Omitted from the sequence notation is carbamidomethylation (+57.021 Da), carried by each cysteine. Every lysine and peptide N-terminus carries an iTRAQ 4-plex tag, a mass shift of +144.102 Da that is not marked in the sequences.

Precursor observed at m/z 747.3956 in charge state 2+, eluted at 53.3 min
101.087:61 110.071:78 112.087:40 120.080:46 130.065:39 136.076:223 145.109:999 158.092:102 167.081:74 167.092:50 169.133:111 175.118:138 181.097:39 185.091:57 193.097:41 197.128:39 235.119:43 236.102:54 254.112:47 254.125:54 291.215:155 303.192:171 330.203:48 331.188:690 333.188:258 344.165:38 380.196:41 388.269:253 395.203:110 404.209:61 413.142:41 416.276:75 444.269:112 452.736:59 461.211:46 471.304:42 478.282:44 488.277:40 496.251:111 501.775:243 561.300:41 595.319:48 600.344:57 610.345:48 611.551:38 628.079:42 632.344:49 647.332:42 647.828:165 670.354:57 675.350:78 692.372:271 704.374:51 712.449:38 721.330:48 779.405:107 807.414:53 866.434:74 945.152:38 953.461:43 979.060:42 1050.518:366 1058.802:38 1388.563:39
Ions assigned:
112.087,Imm-R-NH3
136.076,Imm-Y
145.109,intact tag
158.092,y1-NH3+
167.081,internal PS-H2O
169.133,internal PV-CO
175.118,y1+
185.091,internal PS
197.128,internal PV
303.192,a1+
331.188,b1+
395.203,y3+
416.276,a2+
444.269,b2+
496.251,y4+
595.319,y5+
610.345,b4-H2O+
675.350,y6-NH3+
692.372,y6+
779.405,y7+
866.434,y8+
953.461,y9+
1050.518,y10+
Call: WLPSSSPVTGYR
Reliability: confident
Could also be: n/a
PTMs: only the fixed ones
Monoisotopic mass: 1492.7796 Da
Precursor mass error: -2.0 ppm
Intensity explained: 60%
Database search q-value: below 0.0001
Protein: Fibronectin (FN1, P02751)
Location: 1653-1664
Species: Homo sapiens
Observed mass: 1492.777 Da
Stretches of unproven order: G10-Y11

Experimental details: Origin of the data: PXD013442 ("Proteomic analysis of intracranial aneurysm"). The sample derives from Homo sapiens. Experimental condition: material: brain vessel tissue; groups in itraq mix: control and three intracranial aneurysm subgroups (pooled). The proteins underwent trypsin digestion. MS instrument: LTQ Orbitrap | fragmentation: HCD.